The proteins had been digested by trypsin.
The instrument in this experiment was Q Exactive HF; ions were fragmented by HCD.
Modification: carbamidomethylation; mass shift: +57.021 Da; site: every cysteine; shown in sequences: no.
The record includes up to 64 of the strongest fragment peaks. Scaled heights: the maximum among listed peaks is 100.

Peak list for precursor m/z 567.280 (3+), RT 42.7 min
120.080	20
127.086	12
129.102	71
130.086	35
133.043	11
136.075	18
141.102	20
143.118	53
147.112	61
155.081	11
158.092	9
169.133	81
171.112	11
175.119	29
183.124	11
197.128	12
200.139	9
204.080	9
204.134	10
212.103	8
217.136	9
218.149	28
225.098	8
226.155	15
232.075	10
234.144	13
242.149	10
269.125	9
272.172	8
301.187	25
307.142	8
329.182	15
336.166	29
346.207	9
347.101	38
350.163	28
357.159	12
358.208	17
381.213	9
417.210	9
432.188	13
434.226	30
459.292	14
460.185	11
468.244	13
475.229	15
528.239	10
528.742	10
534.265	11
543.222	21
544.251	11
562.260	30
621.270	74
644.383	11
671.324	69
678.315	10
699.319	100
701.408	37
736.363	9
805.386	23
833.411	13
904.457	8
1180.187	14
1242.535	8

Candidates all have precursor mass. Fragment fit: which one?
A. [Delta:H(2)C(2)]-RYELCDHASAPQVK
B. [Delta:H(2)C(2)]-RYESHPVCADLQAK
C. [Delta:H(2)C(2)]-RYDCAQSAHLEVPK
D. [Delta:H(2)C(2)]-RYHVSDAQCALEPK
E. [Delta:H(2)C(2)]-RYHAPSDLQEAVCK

It is B, [Delta:H(2)C(2)]-RYESHPVCADLQAK.

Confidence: highly likely, 85%
Peak identities: y1-H2O+ at 129.102, y1-NH3+ at 130.086, imm(C(cam)) at 133.043, imm(Y) at 136.075, y1+ at 147.112, b1+ at 183.124, y2-H2O+ at 200.139, y2+ at 218.149, y3-NH3+ at 329.182, y3+ at 346.207, int CAD at 347.101, b5++ at 350.163, int PVC at 357.159, y4+ at 459.292, int CADL at 460.185, b3+ at 475.229, b8++ at 528.239, b8++ M+1 at 528.742, a4+ at 534.265, int PVCAD at 543.222, b4-H2O+ at 544.251, b4+ at 562.260, b10++ at 621.270, a5+ at 671.324, b5+ at 699.319, y7+ at 805.386, y8+ at 904.457